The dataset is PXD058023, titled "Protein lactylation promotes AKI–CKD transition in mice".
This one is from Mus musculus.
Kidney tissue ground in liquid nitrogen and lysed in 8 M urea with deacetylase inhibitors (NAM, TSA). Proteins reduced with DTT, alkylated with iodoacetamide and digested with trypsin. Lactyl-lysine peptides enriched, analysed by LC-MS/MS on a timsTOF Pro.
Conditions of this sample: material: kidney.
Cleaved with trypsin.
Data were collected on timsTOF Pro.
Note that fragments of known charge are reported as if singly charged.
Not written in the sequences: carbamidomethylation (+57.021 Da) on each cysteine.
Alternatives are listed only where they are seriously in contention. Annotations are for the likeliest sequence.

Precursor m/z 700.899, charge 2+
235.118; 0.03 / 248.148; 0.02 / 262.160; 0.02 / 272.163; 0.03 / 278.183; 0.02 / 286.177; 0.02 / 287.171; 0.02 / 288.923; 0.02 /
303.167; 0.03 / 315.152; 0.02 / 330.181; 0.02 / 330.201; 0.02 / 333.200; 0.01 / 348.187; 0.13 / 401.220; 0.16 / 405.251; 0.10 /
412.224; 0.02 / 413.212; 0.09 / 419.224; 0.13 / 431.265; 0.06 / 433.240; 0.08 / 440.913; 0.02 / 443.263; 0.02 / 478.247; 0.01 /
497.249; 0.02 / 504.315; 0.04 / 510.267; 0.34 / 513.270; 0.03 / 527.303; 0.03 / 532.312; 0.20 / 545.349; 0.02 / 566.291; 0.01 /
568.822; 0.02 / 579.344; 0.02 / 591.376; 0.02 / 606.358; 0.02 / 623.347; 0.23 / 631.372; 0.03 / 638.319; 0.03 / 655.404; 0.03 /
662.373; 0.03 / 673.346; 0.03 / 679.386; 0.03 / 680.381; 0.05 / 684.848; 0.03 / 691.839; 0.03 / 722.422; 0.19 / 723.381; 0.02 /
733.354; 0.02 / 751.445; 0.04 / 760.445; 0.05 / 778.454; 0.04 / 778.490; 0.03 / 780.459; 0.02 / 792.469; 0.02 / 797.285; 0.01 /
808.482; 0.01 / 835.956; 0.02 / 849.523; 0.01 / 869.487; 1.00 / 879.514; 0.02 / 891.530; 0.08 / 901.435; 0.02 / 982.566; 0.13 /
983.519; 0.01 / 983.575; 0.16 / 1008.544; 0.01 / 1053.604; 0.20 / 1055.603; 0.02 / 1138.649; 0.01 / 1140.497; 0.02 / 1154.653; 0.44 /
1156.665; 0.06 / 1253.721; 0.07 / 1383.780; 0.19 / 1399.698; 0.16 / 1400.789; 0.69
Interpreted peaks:
235.118 → internal PH
286.177 → internal TAI
330.181 → b3-H2O
348.187 → b3
401.220 → b4-H2O
413.212 → y3
419.224 → b4
431.265 → internal AIFV
433.240 → internal TAIF
504.315 → a5
510.267 → y4
527.303 → y9²⁺
532.312 → b5
568.822 → y10-H2O²⁺
623.347 → y5
679.386 → b6
722.422 → y6
760.445 → b7-H2O
778.454 → b7
869.487 → y7
891.530 → b8
982.566 → y8
983.575 → y8 13C
1053.604 → y9
1154.653 → y10
1253.721 → y11
1400.789 → prec
Shortlist:
1. FVTAIFVLPHEK 99%
PTMs: none; Formula: C69H105N15O16; Explained intensity: 75%; Bond coverage: 9 of 11; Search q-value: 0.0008; Protein: Nischarin (Nisch, Q80TM9); Position in protein: 980-991; Organism: Mus musculus; Measured neutral mass: 1399.783 Da